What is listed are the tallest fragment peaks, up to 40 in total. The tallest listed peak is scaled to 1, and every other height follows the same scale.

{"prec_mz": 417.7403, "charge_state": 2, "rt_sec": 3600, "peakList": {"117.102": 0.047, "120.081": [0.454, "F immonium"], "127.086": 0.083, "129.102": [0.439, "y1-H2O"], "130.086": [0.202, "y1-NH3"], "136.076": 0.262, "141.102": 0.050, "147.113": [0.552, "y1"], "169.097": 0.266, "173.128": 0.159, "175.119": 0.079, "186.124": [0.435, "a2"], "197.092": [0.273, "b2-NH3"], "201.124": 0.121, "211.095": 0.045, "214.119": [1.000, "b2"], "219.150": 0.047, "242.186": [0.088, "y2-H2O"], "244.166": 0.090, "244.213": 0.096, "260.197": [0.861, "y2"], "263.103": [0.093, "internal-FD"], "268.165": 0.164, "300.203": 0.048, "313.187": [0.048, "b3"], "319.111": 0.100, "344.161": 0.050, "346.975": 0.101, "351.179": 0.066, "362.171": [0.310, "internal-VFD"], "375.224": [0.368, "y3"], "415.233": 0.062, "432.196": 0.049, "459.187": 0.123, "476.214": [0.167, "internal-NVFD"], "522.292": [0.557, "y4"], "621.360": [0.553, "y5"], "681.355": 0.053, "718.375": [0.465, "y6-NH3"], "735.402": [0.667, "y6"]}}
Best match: VNVFDLK (possible); alternatively VNVFDIK (possible)
The I/L forms fit the peaks equally well.

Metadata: Species sampled: Entamoeba histolytica HM-1:IMSS. Conditions of this sample: strain: HM-1:IMSS; material: trophozoites; genotype: HA-EhRacM overexpression; treatment: DSP crosslinking; medium: BIS medium; extract: anti-HA co-immunoprecipitation eluate. The peptides result from digestion with trypsin. The data come from Orbitrap Fusion Lumos.